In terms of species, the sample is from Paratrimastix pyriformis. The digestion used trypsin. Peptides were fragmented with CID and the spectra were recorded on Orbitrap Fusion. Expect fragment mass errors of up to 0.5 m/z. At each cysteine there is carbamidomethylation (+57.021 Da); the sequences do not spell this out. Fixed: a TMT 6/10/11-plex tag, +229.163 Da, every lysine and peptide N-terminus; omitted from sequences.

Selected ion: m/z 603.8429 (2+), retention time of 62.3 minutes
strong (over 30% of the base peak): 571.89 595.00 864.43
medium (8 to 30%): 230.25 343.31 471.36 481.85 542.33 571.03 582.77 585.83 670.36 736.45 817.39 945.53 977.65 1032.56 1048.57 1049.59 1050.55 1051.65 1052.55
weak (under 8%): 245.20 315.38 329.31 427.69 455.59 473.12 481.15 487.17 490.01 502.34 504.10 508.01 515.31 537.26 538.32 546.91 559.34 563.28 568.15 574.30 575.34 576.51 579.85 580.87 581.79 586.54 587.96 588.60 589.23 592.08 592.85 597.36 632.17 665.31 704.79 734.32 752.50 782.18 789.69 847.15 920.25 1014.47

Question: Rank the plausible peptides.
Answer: IQAQFQSR 0.99

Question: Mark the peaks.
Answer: 595.00 -> precursor-H2O 2+; 864.43 -> y7; 670.36 -> b4; 471.36 -> b2; 817.39 -> b5; 343.31 -> b1; 945.53 -> b6; 736.45 -> y6; 542.33 -> b3; 1032.56 -> b7; 315.38 -> a1; 245.20 -> y2-NH3; 665.31 -> y5; 537.26 -> y4; 1014.47 -> b7-H2O

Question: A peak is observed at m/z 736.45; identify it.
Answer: Assignment for m/z 736.45: y6, i.e. the last 6 residues (AQFQSR), charge 1+.

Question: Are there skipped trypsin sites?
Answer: No.

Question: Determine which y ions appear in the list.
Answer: y4, y5, y6 and y7.

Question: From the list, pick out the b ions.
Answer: b1, b2, b3, b4, b5, b6 and b7.